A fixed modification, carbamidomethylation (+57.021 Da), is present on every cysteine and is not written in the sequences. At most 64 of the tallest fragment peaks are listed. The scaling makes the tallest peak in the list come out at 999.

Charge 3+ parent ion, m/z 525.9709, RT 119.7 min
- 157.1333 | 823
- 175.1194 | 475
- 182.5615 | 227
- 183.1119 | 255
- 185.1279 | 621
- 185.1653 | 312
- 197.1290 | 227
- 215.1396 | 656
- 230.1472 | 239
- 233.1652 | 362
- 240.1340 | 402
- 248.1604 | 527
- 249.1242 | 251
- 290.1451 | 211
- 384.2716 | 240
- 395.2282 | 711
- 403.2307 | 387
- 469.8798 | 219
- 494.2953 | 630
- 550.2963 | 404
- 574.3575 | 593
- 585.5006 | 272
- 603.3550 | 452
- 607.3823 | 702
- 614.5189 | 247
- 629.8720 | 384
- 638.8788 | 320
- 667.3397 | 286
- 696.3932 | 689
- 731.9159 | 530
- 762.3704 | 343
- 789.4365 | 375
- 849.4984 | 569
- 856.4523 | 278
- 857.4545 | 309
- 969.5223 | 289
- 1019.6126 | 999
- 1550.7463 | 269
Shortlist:
1. LADEKGIEILVFTK (99%)
Modifications: none; Calculated mass: 1574.8920 Da; Precursor mass error: -0.7 ppm; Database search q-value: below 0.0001; Protein: Lysine--tRNA ligase (lysS, O67258); Residues: 87-100; Neutral mass: 1574.891 Da
What each peak is:
- 157.1333 | 823 (a2)
- 175.1194 | 475 (?)
- 182.5615 | 227 (?)
- 183.1119 | 255 (?)
- 185.1279 | 621 (b2)
- 185.1653 | 312 (?)
- 197.1290 | 227 (?)
- 215.1396 | 656 (?)
- 230.1472 | 239 (y2-H2O)
- 233.1652 | 362 (?)
- 240.1340 | 402 (?)
- 248.1604 | 527 (y2)
- 249.1242 | 251 (internal FT)
- 290.1451 | 211 (?)
- 384.2716 | 240 (?)
- 395.2282 | 711 (y3)
- 403.2307 | 387 (?)
- 469.8798 | 219 (?)
- 494.2953 | 630 (y4)
- 550.2963 | 404 (?)
- 574.3575 | 593 (y10++)
- 585.5006 | 272 (?)
- 603.3550 | 452 (?)
- 607.3823 | 702 (y5)
- 614.5189 | 247 (?)
- 629.8720 | 384 (y11-H2O++)
- 638.8788 | 320 (y11++)
- 667.3397 | 286 (?)
- 696.3932 | 689 (y12++)
- 731.9159 | 530 (y13++)
- 762.3704 | 343 (?)
- 789.4365 | 375 (?)
- 849.4984 | 569 (y7)
- 856.4523 | 278 (b8)
- 857.4545 | 309 (?)
- 969.5223 | 289 (b9)
- 1019.6126 | 999 (y9)
- 1550.7463 | 269 (?)

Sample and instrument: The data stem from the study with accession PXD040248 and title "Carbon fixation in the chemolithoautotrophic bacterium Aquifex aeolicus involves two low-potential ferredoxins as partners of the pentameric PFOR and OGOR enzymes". Sample from Aquifex aeolicus. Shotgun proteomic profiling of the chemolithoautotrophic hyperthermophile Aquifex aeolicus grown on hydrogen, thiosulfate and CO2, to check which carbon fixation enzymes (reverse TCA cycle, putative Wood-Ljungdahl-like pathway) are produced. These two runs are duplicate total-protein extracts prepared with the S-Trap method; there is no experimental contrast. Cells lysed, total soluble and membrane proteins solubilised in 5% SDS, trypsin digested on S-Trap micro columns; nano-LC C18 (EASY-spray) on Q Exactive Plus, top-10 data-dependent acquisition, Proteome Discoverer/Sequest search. Conditions of this sample: strain: VF5; material: cells; medium: SME mineral medium with H2/CO2 and thiosulfate; time: late exponential phase; extract: soluble fraction. The enzyme used for digestion was trypsin. Fragmentation used: HCD.